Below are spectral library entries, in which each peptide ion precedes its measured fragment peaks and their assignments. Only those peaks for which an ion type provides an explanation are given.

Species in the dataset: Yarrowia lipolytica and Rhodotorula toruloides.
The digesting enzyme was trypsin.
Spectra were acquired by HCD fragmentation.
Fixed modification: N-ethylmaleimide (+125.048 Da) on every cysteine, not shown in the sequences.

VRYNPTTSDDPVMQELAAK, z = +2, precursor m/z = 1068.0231
mass=1149.5155, height=999 b10
mass=986.5275, height=602 y9
mass=867.3889, height=362 b15^2+
mass=1345.6317, height=330 b12
mass=1034.4908, height=319 b9
mass=289.1856, height=221 y3
mass=1476.6842, height=218 b13
mass=218.1487, height=173 y2
mass=802.8695, height=172 b14^2+
mass=1733.7700, height=147 b15
mass=533.2801, height=135 b4
mass=147.1122, height=129 y1
mass=1059.5065, height=129 p-NH3^2+
mass=832.4255, height=111 b7
Conf.: 0.99

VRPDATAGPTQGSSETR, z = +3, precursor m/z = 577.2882
mass=768.4047, height=999 b8
mass=636.2985, height=903 y6
mass=711.3812, height=468 b7
mass=764.3575, height=370 y7
mass=865.4053, height=246 y8
mass=579.2766, height=215 y5
mass=640.3469, height=194 b6
mass=683.3887, height=168 a7
mass=276.1676, height=163 y2
mass=571.2861, height=148 p-H2O^3+
mass=481.7344, height=135 y9^2+
mass=747.3322, height=135 y7-NH3
mass=962.4612, height=134 y9
mass=468.2593, height=109 b4
mass=622.3329, height=106 b6-H2O
mass=740.4127, height=103 a8
mass=347.1909, height=103 b7-H2O^2+
mass=539.2974, height=92 b5
mass=492.2430, height=91 y4
mass=171.1130, height=78 int. PT-CO
mass=238.1202, height=76 int. GPT-H2O
mass=948.5010, height=75 b10-H2O
mass=311.6694, height=73 b6-H2O^2+
mass=1019.4836, height=72 y10
mass=373.6780, height=70 y7-H2O^2+
mass=199.1083, height=70 int. PT
mass=327.1703, height=68 int. PTQ
mass=424.2010, height=66 y8-H2O^2+
mass=473.2225, height=64 y9-NH3^2+
mass=239.1502, height=62 b2-NH3
mass=472.7245, height=59 y9-H2O^2+
mass=847.4006, height=59 y8-H2O
mass=746.3424, height=59 y7-H2O
mass=175.1194, height=58 y1
mass=256.1778, height=56 b2
mass=966.5078, height=56 b10
mass=256.1302, height=53 int. GPT
mass=944.4444, height=51 y9-H2O
Conf.: 0.99